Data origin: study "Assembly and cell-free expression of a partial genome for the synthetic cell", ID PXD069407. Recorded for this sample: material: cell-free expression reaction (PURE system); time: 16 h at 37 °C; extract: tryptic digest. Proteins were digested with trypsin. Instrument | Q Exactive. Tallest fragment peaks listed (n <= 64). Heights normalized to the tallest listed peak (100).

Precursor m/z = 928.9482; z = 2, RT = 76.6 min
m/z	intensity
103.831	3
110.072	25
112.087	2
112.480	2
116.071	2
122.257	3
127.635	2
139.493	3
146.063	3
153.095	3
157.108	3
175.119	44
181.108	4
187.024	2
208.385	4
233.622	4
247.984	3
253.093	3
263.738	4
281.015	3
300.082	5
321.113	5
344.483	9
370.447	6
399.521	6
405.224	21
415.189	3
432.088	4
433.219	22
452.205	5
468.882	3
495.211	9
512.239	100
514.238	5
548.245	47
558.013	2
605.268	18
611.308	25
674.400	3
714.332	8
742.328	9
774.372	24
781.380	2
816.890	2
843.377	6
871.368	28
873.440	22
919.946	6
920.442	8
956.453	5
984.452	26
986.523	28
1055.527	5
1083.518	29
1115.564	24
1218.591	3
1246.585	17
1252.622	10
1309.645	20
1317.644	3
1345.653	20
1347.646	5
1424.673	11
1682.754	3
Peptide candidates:
1. (-17.03)-QLAHDGHELVYVPCHR, 99%
PTMs: cyclisation to pyroglutamate on the N-terminus
Molecular formula: C82H121N25O23S
Error: +1.6 ppm
Cleavages seen: 12 of 15
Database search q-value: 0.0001
From protein: Glycerol-3-phosphate acyltransferase (plsB, P58130)
Residues the ladder does not order: Q1-L2, A3-H4, C14-H15
Assignments:
- 110.072: immonium H
- 112.087: immonium R-NH3
- 157.108: y1-H2O
- 175.119: y1
- 253.093: int. HD
- 405.224: a4
- 415.189: y3
- 433.219: b4
- 495.211: y4-NH3
- 512.239: y4
- 548.245: b5
- 605.268: b6
- 611.308: y5
- 714.332: a7
- 742.328: b7
- 774.372: y6
- 816.890: y14(2+)
- 843.377: a8
- 871.368: b8
- 873.440: y7
- 919.946: precursor-H2O(2+)
- 920.442: precursor-H2O(2+) 13C
- 956.453: a9
- 984.452: b9
- 986.523: y8
- 1055.527: a10
- 1083.518: b10
- 1115.564: y9
- 1218.591: a11
- 1246.585: b11
- 1252.622: y10
- 1309.645: y11
- 1345.653: b12
- 1424.673: y12